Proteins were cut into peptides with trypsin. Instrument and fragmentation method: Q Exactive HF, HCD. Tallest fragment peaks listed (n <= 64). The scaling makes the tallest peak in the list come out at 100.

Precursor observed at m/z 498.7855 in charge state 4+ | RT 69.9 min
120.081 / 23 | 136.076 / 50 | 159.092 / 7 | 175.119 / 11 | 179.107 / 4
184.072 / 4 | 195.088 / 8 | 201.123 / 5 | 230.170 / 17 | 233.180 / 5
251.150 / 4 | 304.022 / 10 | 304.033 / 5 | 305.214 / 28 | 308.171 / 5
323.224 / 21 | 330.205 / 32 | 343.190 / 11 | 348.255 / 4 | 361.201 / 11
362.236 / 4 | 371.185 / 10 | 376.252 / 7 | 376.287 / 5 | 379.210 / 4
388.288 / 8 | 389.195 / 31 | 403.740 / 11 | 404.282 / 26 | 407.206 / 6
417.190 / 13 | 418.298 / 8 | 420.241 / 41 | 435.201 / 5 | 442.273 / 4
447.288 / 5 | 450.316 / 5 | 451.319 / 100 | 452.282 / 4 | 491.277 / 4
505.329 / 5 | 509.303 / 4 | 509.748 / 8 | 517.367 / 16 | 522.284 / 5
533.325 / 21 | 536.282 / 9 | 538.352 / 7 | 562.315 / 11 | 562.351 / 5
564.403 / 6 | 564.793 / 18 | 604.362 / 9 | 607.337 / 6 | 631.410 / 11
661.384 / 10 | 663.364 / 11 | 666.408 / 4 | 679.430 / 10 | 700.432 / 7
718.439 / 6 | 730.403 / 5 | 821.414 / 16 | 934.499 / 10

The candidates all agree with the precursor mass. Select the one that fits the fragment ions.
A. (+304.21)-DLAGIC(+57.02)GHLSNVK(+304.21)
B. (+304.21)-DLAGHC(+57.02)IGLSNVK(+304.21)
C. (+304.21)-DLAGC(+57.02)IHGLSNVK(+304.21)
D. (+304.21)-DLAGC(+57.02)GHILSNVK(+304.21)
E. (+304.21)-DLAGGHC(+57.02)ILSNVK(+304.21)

Selected: C, (+304.21)-DLAGC(+57.02)IHGLSNVK(+304.21). Matching the b and y ions to the spectrum gives 8 for A, 8 for B, 10 for C, 8 for D and 7 for E.

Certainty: near certain
Assignments: y1 at 451.319, b1 at 420.241, tag ion at 305.214, b2 at 533.325, b8²⁺ at 564.793, b5 at 821.414, b4 at 661.384, b6 at 934.499, b3 at 604.362, b7²⁺ at 536.282, IHG internal at 308.171, y11²⁺ at 730.403, a2 at 505.329, y6-H2O²⁺ at 452.282